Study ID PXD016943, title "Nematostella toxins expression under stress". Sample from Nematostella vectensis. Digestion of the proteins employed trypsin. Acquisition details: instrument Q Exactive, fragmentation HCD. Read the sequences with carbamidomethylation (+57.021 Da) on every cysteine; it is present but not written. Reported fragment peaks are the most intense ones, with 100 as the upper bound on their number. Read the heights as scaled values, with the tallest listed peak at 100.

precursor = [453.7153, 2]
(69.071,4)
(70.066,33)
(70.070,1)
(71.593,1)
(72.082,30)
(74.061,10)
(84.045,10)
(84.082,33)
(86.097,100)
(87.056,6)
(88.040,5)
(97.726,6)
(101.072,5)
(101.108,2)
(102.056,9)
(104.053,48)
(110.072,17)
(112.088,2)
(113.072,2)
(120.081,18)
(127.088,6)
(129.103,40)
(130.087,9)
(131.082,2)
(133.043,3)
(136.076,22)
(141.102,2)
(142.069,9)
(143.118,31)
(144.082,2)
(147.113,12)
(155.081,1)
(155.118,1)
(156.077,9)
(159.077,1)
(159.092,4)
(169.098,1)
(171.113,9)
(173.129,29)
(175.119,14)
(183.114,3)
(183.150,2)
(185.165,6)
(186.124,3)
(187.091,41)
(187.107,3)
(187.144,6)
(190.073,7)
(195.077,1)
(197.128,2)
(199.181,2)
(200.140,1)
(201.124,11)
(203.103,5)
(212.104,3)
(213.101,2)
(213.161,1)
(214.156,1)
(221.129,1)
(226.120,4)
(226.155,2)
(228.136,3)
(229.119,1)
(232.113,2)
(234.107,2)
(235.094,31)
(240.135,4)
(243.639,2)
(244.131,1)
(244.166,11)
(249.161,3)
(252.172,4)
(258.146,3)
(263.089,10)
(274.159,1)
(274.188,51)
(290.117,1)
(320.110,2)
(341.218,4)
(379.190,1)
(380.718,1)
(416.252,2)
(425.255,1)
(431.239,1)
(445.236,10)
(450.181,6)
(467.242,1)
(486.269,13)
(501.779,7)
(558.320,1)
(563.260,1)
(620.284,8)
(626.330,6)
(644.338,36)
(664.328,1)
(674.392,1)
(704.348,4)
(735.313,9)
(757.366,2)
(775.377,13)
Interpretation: MMGTPDVR, secure, 99%
Formula: C36H63N11O12S2; Precursor mass error: +6.8 ppm; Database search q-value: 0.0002; Protein match: Large ribosomal subunit protein eL31 (NEMVEDRAFT_v1g235042, A7S786); Residues whose order the peaks leave open: P5-D6
Marked peaks:
y2	274.19
immonium M	104.05
y6	644.34
immonium P	70.07
a2	235.09
immonium V	72.08
y1	175.12
y4	486.27
y7	775.38
b2	263.09
immonium T	74.06
y6-18	626.33
immonium D	88.04
b3	320.11
y7-18	757.37
immonium R-17	112.09
y4^2+	243.64
internal-MGT	290.12
y7-18^2+	379.19
Another precursor seems to contribute: GLDGICDR, charge 2, m/z 453.21; its peaks: b2 171.11, y3 450.18, y4 563.26, y5 620.28, y6 735.31